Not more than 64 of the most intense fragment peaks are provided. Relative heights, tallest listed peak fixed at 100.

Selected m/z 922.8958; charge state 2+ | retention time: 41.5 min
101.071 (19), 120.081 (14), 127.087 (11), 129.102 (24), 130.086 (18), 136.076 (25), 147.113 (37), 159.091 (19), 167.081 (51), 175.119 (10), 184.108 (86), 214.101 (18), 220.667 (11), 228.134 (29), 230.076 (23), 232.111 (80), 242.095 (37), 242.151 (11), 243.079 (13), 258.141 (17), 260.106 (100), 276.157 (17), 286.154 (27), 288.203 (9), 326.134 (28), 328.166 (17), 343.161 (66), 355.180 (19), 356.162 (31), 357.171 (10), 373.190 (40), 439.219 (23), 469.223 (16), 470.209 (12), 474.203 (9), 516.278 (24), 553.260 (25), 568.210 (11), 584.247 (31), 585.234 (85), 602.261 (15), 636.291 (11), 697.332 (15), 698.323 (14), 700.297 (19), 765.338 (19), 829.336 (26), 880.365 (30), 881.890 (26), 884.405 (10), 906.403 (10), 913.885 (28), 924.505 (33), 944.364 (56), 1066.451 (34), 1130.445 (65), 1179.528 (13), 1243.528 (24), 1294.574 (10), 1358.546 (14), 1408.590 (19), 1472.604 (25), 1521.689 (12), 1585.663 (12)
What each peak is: 147.113 y1 | 276.157 y2 | 439.219 y3 | 553.260 y4 | 700.297 y5 | 829.336 y6 | 944.364 y7 | 1130.445 y8 | 1243.528 y9 | 1358.546 y10 | 1472.604 y11 | 260.106 b2 | 373.190 b3 | 602.261 b5 | 129.102 y1-H2O | 130.086 y1-NH3 | 258.141 y2-H2O | 765.338 y6-CH4SO | 880.365 y7-CH4SO | 1066.451 y8-CH4SO | 1179.528 y9-CH4SO | 1521.689 y12-CH4SO | 242.095 b2-H2O | 243.079 b2-NH3 | 355.180 b3-H2O | 356.162 b3-NH3 | 469.223 b4-H2O | 470.209 b4-NH3 | 584.247 b5-H2O | 585.234 b5-NH3 | 697.332 b6-H2O | 698.323 b6-NH3 | 884.405 b7-NH3 | 101.071 a1 | 232.111 a2 | 913.885 p-H2O++ | 228.134 internal IN | 230.076 internal ND | 343.161 internal IND | 474.203 internal MIND | 136.076 immonium Y | 159.091 immonium W
Top candidate: QMINDLWDEM[Oxidation]NYEK (secure, 99%)
Modified residues: oxidation on M10; Molecular formula: C79H117N19O28S2; Explained intensity: 73%; Cleavages seen: 12 of 13; Measured neutral mass: 1843.777 Da; Order taken from the database: Q1-M2

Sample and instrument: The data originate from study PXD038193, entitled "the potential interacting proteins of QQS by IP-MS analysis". The specimen is from Arabidopsis thaliana. Sample details: material: anthers; time: flower stage 12-15; genotype: QQS overexpression (35S:QQS-Flag); extract: anti-FLAG immunoprecipitation. The digesting enzyme was trypsin. Instrument and fragmentation method: LTQ, HCD.